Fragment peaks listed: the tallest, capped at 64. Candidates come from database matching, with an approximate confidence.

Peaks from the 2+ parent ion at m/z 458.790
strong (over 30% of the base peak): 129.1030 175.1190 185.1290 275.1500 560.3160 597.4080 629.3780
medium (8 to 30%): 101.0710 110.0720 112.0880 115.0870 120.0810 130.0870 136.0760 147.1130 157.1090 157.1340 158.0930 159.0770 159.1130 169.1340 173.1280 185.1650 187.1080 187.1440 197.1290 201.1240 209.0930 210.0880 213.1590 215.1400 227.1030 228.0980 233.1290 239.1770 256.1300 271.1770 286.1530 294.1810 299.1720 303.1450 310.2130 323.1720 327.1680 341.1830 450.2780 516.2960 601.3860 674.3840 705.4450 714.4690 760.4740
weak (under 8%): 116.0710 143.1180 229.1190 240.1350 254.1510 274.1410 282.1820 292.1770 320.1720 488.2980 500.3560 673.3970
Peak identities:
175.1190: y1
500.3560: y4
597.4080: y5
760.4740: y6
320.1720: b2
516.2960: b4
629.3780: b5
157.1090: y1-H2O
158.0930: y1-NH3
271.1770: y2-NH3
303.1450: b2-NH3
292.1770: a2
488.2980: a4
601.3860: a5
450.2780: parent-NH3++
310.2130: int(PVL)
112.0880: imm. R-NH3
136.0760: imm. Y
Interpretation: RYPVLLR
Conf.: 99%
Modified residues: none
Chemical formula: C43H73N13O9
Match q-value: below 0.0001
Species: Neurospora crassa
Observed mass: 915.565 Da

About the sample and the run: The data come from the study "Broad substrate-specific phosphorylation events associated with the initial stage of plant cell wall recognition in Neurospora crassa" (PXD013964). The sample material stems from Neurospora crassa. Conditions of this sample: strain: FGSC 2489; genotype: wild type; medium: Vogel's salts, pre-grown on 2% sucrose; treatment: D-xylose; dose: 2 mM; time: 2 minute. The protease used was trypsin. Instrument = Q Exactive.